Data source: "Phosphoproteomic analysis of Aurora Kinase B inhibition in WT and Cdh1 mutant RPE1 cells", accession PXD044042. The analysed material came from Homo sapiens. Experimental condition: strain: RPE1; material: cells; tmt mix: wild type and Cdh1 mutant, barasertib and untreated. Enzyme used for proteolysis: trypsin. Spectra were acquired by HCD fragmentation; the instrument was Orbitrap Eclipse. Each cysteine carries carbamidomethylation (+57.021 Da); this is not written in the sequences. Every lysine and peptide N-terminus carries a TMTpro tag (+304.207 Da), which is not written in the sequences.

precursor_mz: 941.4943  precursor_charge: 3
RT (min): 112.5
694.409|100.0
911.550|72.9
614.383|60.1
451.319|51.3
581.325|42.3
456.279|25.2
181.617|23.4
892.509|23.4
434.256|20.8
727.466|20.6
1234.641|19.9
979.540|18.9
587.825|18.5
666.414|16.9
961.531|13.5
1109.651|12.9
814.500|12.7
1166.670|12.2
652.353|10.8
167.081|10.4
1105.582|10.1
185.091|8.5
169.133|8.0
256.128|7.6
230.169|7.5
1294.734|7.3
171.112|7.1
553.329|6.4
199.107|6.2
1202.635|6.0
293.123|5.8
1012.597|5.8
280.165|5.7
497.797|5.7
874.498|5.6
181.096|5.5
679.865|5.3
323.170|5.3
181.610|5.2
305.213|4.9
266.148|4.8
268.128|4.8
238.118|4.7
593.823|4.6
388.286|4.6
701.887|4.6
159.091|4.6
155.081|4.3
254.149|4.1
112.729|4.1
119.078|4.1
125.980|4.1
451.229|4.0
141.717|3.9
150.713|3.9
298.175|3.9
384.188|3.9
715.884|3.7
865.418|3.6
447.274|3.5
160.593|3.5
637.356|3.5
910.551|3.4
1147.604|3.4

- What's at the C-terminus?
  Lysine, written K.

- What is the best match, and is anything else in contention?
  EFLPTSWS[+79.9663]PVGAGPTPSLYK, probability 99%

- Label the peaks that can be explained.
  155.081 internal GP; 159.091 imm W; 167.081 internal PS-H2O; 171.112 internal PT-CO; 181.096 internal PT-H2O; 185.091 internal PS; 199.107 internal PT; 238.118 internal GPT-H2O; 254.149 internal PVG; 256.128 internal GPT; 280.165 internal PSL-H2O; 298.175 internal PSL; 305.213 intact tag; 434.256 b(1); 447.274 y(5)-H2O++; 451.319 y(1); 456.279 y(5)++; 497.797 y(6)-H2O++; 553.329 a(2); 581.325 b(2); 614.383 y(2); 666.414 a(3); 694.409 b(3); 727.466 y(3); 814.500 y(4); 874.498 b(5)-H2O; 892.509 b(5); 911.550 y(5); 961.531 b(6)-H2O; 979.540 b(6); 1012.597 y(6); 1109.651 y(7); 1147.604 b(7)-H2O; 1166.670 y(8); 1234.641 b(8)-H3PO4; 1294.734 y(10)

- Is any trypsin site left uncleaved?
  It has none.

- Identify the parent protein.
  RNA polymerase II-associated protein 1 (RPAP1, Q9BWH6), residues 596 to 615.

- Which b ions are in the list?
  b1, b2, b3, b5 and b6.